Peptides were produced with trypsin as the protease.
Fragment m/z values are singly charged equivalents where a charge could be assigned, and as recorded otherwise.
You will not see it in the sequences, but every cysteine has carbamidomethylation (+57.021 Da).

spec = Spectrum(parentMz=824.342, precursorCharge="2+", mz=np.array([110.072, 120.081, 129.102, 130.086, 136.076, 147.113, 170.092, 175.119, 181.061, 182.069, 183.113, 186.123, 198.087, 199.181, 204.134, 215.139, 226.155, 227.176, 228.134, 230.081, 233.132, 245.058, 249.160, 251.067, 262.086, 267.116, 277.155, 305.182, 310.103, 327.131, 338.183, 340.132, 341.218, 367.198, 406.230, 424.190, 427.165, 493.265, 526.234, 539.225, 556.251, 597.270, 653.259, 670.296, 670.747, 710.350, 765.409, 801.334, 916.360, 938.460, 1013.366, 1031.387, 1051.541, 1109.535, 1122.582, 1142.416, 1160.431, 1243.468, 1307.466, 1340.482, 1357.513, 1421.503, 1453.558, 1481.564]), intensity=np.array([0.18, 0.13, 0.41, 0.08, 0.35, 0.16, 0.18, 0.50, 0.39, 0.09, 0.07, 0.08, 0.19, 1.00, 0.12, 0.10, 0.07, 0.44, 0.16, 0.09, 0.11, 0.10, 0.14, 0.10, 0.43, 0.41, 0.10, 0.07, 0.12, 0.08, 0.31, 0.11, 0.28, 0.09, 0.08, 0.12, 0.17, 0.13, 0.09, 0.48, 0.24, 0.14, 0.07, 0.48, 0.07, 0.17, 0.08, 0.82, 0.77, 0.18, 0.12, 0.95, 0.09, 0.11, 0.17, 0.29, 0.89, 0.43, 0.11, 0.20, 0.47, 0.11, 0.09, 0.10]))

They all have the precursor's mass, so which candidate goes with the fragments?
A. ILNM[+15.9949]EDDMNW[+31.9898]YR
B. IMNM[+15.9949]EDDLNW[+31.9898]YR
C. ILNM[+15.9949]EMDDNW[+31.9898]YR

Answer: A (ILNM[+15.9949]EDDMNW[+31.9898]YR).

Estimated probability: 90%
What each peak is: Y immonium (136.08), y1 (175.12), a2 (199.18), b2 (227.18), internal LN (228.13), internal NM[+15.9949] (262.09), y2 (338.18), b3 (341.22), y3-NH3 (539.23), y3 (556.25), y4 (670.30), y5 (801.33), y6 (916.36), y7 (1031.39), y8-H2O (1142.42), y8 (1160.43), y9-CH4SO (1243.47), y9 (1307.47), y10-CH4SO (1357.51), y10 (1421.50)